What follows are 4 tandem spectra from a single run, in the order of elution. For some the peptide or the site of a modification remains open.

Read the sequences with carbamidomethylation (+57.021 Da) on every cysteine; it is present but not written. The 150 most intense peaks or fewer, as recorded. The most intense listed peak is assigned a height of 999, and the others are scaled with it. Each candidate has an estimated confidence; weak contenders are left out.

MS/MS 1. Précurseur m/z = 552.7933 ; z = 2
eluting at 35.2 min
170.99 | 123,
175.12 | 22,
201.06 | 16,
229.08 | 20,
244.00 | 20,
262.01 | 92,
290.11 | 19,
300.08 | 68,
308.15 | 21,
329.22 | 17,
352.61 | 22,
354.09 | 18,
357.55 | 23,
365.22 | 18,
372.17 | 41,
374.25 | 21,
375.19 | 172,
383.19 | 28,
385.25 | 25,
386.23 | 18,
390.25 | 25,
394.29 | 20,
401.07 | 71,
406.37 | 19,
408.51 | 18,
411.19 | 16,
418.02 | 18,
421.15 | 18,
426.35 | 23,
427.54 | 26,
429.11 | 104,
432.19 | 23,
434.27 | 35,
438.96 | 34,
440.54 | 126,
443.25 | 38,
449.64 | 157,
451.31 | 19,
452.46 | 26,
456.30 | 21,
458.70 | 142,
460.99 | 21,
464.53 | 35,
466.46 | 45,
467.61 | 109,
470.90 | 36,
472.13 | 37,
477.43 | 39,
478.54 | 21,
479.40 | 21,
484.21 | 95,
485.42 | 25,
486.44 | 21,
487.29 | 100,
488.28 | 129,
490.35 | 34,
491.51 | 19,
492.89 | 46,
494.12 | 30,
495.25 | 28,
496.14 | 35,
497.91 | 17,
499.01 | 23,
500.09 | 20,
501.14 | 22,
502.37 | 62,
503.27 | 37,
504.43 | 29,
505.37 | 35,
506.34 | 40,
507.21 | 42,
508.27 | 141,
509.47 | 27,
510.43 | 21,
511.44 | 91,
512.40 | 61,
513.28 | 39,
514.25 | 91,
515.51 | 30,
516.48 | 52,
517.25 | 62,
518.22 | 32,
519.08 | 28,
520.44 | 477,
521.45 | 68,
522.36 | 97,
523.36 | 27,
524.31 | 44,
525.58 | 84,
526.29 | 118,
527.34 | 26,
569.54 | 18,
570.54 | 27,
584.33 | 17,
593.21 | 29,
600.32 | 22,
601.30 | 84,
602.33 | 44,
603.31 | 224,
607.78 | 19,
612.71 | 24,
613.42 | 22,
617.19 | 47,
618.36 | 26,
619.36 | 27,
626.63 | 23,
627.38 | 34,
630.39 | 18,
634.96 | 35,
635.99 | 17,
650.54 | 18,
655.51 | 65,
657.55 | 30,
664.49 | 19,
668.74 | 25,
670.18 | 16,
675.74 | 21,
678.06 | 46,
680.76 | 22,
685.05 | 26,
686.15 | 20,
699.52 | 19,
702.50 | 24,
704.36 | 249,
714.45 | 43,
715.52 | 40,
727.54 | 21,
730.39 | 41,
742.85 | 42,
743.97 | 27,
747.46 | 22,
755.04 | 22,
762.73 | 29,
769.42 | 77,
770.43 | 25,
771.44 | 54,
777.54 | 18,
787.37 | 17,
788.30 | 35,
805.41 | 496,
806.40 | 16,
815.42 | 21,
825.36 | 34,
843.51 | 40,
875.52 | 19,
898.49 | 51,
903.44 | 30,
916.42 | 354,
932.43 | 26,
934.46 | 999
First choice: AVETTDIIS[Formyl]K
Match confidence: 0.90
Peak annotations: b2 = 170.99 | y2 = 262.01 | b3 = 300.08 | y3 = 375.19 | b4-H2O = 383.19 | y8-H2O^2 = 458.70 | b5-H2O = 484.21 | y4 = 488.28 | y9-H2O^2 = 508.27 | y5 = 603.31 | b6 = 617.19 | y6 = 704.36 | b7 = 730.39 | y7 = 805.41 | y7 iso1 = 806.40 | b8 = 843.51 | y8-H2O = 916.42 | y8 = 934.46

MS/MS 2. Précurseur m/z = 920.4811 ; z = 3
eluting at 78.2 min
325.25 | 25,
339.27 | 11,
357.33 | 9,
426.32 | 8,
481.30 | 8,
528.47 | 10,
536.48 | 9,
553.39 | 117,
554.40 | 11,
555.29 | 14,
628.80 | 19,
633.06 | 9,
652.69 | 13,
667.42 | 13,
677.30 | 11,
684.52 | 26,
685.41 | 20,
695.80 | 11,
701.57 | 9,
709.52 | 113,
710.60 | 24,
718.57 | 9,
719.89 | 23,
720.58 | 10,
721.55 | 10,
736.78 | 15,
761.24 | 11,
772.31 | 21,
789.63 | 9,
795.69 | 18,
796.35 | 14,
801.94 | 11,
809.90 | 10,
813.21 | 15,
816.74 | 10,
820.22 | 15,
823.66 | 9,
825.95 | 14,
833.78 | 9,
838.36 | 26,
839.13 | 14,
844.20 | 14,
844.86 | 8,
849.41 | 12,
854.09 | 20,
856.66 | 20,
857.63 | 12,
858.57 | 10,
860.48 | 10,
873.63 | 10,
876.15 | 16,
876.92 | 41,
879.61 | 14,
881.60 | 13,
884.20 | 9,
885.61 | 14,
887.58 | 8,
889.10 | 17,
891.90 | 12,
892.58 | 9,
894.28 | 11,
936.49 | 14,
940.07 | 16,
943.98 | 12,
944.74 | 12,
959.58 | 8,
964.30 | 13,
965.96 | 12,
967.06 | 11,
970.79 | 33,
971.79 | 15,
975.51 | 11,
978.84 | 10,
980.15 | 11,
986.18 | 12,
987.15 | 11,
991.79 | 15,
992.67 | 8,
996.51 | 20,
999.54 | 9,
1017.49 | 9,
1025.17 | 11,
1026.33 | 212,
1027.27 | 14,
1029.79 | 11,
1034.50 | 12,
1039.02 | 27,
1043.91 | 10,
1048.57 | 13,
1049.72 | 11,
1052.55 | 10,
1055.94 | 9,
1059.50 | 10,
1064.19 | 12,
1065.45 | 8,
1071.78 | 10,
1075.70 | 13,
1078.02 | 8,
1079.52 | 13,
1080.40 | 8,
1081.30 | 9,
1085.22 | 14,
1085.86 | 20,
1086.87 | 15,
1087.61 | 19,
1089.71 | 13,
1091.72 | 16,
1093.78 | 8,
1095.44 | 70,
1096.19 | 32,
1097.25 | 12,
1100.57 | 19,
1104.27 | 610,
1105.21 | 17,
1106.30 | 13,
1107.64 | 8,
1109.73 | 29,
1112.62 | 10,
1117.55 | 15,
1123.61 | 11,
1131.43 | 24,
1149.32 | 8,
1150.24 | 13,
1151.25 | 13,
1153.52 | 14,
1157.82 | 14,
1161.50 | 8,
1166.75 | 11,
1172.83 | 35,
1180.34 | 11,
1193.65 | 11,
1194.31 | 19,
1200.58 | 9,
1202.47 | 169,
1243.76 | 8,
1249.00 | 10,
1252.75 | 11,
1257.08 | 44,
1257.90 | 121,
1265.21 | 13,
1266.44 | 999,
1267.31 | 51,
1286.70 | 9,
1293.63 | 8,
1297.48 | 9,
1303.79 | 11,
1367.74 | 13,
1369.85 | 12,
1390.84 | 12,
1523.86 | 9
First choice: LLSQNQPSQIFLSMSDNFRPVQPL
Match confidence: 0.99
Peak annotations: y5 = 553.39 | y5 iso1 = 554.40 | b6 = 684.52 | y6 = 709.52 | y6 iso1 = 710.60 | b13-H2O^2 = 719.89 | b15^2 = 838.36 | y8 = 970.79 | y8 iso1 = 971.79 | b9 = 996.51 | b18^2 = 1026.33 | y18^2 = 1039.02 | y9 = 1085.86 | y9 iso1 = 1086.87 | b19^2 = 1104.27 | b10 = 1109.73 | y10 = 1172.83 | b21^2 = 1202.47 | b22^2 = 1266.44

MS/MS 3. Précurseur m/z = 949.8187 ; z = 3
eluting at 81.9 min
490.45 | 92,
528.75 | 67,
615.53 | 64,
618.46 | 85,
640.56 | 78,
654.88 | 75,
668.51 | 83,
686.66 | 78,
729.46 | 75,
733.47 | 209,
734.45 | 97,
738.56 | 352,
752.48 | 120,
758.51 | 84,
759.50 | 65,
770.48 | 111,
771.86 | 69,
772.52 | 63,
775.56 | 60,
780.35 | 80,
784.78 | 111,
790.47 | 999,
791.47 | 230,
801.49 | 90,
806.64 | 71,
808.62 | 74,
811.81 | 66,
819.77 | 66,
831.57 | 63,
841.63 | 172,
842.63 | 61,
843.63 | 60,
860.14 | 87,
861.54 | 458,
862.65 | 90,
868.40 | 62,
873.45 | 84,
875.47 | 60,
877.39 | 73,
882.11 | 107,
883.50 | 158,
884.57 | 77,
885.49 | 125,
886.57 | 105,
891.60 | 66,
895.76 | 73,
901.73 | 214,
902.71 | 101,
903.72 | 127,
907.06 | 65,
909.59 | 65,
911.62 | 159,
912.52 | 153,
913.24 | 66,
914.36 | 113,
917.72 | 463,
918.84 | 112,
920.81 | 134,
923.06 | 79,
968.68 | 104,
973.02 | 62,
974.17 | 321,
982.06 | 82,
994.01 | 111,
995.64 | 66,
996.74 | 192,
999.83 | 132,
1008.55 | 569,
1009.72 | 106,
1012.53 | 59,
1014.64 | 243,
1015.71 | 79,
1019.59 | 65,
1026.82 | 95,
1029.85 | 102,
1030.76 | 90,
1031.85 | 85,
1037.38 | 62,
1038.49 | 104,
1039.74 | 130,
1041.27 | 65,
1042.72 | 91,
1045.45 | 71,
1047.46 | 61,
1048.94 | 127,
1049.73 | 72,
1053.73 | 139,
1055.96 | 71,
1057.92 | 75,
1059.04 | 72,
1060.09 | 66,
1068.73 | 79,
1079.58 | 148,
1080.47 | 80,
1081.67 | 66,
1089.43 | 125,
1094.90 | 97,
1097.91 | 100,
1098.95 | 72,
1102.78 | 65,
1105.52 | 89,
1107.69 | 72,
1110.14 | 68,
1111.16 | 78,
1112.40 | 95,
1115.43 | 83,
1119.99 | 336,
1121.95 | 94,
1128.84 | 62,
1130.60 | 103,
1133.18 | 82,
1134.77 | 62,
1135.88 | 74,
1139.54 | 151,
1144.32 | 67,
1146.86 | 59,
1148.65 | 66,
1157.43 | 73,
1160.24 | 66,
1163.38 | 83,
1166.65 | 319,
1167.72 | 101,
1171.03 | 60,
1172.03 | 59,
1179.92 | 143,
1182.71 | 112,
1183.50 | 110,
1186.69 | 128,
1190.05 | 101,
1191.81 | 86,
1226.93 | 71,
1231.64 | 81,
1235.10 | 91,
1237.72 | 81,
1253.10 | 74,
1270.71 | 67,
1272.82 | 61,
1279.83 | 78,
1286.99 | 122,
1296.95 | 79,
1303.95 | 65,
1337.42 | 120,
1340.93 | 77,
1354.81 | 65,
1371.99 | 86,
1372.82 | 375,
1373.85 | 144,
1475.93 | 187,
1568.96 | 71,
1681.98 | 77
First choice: QTIQVSLMLN[Deamidated]GWPVISAFAGDQDVTR
Match confidence: 0.95
Peak annotations: y4 = 490.45 | y5 = 618.46 | y6 = 733.47 | y6 iso1 = 734.45 | y14^2 = 738.56 | b7 = 770.48 | y7 = 790.47 | y7 iso1 = 791.47 | y15^2 = 831.57 | b15^2 = 841.63 | y16^2 = 860.14 | y8 = 861.54 | y8 iso1 = 862.65 | b8 = 901.73 | b8 iso1 = 902.71 | b17-H2O^2 = 911.62 | y17^2 = 917.72 | b17^2 = 920.81 | y18^2 = 974.17 | y9 = 1008.55 | y9 iso1 = 1009.72 | b9 = 1014.64 | b9 iso1 = 1015.71 | b19^2 = 1029.85 | y19^2 = 1039.74 | y10 = 1079.58 | y10 iso1 = 1080.47 | y11-H2O = 1148.65 | y11 = 1166.65 | y11 iso1 = 1167.72 | b22^2 = 1179.92 | b11 = 1186.69 | y12 = 1279.83 | b24^2 = 1286.99 | b25^2 = 1337.42 | b12-H2O = 1354.81 | b12 = 1372.82 | b12 iso1 = 1373.85 | y14 = 1475.93 | b14 = 1568.96 | b15 = 1681.98

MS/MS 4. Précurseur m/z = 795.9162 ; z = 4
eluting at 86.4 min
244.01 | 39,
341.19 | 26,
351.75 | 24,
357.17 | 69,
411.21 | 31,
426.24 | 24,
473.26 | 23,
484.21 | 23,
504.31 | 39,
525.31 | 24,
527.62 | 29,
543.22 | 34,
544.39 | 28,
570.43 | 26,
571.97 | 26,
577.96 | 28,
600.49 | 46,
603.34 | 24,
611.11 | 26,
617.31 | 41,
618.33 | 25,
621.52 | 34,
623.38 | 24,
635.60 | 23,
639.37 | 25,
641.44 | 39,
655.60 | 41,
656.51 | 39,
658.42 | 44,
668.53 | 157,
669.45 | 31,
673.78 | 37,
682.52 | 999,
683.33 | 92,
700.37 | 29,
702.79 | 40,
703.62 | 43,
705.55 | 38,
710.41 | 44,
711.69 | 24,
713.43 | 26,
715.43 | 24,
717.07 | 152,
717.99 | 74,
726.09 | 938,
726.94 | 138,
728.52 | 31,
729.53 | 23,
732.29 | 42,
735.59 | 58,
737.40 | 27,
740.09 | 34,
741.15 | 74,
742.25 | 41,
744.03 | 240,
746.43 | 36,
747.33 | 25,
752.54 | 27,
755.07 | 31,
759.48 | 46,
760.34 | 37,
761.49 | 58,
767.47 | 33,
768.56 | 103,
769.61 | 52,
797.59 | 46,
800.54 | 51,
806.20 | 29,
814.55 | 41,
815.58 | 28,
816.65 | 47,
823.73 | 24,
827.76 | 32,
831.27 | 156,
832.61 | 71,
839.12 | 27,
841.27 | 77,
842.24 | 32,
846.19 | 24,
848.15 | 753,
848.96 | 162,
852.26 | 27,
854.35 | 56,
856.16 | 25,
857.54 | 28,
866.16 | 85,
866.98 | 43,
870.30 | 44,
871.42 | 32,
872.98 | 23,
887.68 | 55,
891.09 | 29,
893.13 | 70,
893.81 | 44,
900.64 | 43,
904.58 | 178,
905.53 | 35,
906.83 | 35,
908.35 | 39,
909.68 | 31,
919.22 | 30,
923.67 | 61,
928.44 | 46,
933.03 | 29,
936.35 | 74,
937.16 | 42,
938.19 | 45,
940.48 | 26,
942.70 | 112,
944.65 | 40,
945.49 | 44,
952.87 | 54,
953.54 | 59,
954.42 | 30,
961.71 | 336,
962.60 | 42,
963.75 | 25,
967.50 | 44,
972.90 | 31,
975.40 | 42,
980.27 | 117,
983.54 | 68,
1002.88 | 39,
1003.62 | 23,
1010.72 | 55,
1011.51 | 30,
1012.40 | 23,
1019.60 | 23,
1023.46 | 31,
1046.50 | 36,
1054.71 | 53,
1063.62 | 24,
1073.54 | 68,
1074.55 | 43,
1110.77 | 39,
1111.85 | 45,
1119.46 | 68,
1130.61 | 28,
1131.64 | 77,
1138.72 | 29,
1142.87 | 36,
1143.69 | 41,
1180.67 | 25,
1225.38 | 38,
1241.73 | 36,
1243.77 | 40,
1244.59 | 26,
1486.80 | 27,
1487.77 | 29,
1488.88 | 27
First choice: NELFLDVLESVNLLMSPQGQVLSAHVS[Formyl]GR
Match confidence: 0.40
Also possible: NELFLDVLESVNLLMSPQGQVLS[Formyl]AHVSGR (0.40)
The doubt is over which residue is modified.
Peak annotations, assuming the first: b2 = 244.01 | b3 = 357.17 | b4 = 504.31 | b5 = 617.31 | y19-H2O^3 = 668.53 | y13^2 = 682.52 | y14-H2O^2 = 717.07 | y14^2 = 726.09 | b6 = 732.29 | b13^2 = 744.03 | b7 = 831.27 | y16^2 = 848.15 | y8 = 854.35 | b15^2 = 866.16 | y17^2 = 904.58 | y9 = 953.54 | y9 iso1 = 954.42 | y18^2 = 961.71 | y27^3 = 980.27 | b9 = 1073.54 | b9 iso1 = 1074.55 | b13 = 1486.80 | b13 iso1 = 1487.77

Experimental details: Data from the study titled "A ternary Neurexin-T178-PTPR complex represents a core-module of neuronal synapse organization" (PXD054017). The study's record names Mus musculus and Rattus norvegicus. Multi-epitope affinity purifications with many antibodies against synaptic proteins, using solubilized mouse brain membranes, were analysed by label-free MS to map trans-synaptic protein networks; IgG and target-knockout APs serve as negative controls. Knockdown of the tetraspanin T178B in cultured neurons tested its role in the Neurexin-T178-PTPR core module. The sample: material: brain membrane fraction; treatment: affinity purification with anti-NRX1-3; method: Orbitrap Elite, CID top10. enzyme=trypsin. Tandem mass spectra were obtained by CID. The fragment scans are low resolution (about ±0.5 m/z).